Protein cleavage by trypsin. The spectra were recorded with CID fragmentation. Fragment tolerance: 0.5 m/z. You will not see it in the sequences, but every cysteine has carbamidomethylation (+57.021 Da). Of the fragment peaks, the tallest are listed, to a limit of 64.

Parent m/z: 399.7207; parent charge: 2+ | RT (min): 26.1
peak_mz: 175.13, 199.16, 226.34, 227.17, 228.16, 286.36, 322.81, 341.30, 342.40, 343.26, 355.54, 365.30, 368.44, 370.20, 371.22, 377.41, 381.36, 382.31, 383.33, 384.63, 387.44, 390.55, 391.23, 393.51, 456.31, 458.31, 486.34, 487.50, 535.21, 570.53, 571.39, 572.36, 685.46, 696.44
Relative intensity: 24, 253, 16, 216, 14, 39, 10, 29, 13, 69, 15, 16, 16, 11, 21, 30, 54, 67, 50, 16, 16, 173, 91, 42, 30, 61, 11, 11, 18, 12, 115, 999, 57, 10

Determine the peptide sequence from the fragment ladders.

The precursor's neutral mass is 797.427 Da, given m/z 399.7207 and charge 2+.

The y ions, taken from the C-terminus, build up from water plus a proton (19.018):
y ion 286.36: +267.34 = residues not identified by this step
y ion 343.26: +56.90 = G
y ion 458.31: +115.05 = D
y ion 572.36: +114.05 = N
y ion 685.46: +113.10 = L/I
Spacing between the final y ion and MH+: 112.97 = L/I

Stepping through the b ions from the N-terminus, beginning from a proton (1.007):
b2 227.17: +226.16 = a gap that could be E + P, or L/I + L/I
b3 341.30: +114.13 = N
b4 456.31: +115.01 = D
Gap between the last b ion and the whole peptide (MH+, less water): 324.11 = residues not identified by this step

Sequence with mass gaps: LLNDG[267.34]. Any L could be I.

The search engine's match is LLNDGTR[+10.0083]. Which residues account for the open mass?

TR[+10.0083] accounts for the 267.34 gap (calc. 267.157).
Peptide mass: 797.427 Da (calculated).

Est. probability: 0.99
Ion assignments: y5 at 572.36; a2 at 199.16; b2 at 227.17; parent-H2O++ at 390.55; y3 at 343.26; y4 at 458.31; y6 at 685.46; y2 at 286.36; b4 at 456.31; b3 at 341.30